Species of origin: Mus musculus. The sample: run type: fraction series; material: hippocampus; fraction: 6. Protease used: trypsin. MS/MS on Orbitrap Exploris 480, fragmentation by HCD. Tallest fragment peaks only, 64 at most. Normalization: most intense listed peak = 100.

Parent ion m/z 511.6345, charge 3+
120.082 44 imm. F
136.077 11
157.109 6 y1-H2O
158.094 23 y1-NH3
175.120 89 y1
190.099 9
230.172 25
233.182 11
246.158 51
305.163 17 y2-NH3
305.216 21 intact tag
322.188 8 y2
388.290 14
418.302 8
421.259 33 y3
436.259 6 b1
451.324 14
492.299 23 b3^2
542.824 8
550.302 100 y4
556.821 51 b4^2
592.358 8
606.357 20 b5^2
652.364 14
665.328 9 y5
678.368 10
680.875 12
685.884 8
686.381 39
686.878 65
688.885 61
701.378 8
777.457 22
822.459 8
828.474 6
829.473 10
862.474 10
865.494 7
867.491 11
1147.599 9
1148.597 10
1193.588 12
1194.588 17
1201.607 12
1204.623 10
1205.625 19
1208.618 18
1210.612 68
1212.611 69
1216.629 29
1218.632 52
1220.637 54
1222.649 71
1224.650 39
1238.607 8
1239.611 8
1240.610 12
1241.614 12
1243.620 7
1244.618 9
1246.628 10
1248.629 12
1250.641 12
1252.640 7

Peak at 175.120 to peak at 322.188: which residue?
The spacing comes out at 147.068. That corresponds to phenylalanine (F), residue mass 147.068.

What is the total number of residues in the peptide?
The peptide is 7 residues long.

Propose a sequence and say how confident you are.
(tmtpro)-MK(tmtpro)DEVFR
Reliability: 99%